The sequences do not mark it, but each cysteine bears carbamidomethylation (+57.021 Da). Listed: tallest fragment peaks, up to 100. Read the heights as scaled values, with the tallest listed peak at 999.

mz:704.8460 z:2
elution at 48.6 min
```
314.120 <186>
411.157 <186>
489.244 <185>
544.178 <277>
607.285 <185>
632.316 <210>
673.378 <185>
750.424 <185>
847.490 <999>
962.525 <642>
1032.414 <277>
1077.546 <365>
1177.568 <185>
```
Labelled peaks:
| m/z | ion |
|---|---|
| 544.18 | b5-H2O |
| 847.49 | y7 |
| 962.53 | y8 |
| 1032.41 | b9-H2O |
| 1077.55 | y9 |
Plausible peptides:
  ETTDDPVEYVLK (90%)
PTMs: none | Chemical formula: C62H97N13O24 | Mass error: +0.4 ppm | Intensity explained: 63% | Bond coverage: 3 of 11 | From protein: Hydroxylysine kinase (Hykk, Q5U5V2) | Protein's organism: Mus musculus | Residues whose order the peaks leave open: E1-T3, P6-K12

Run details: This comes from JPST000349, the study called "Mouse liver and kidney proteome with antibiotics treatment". The sample under study is from Mus musculus. Liver and kidney membrane fractions (crude and plasma membrane), digested and analysed on a TripleTOF 5600 in information-dependent acquisition mode. Digestion was done with trypsin. Acquisition was done on TripleTOF 5600.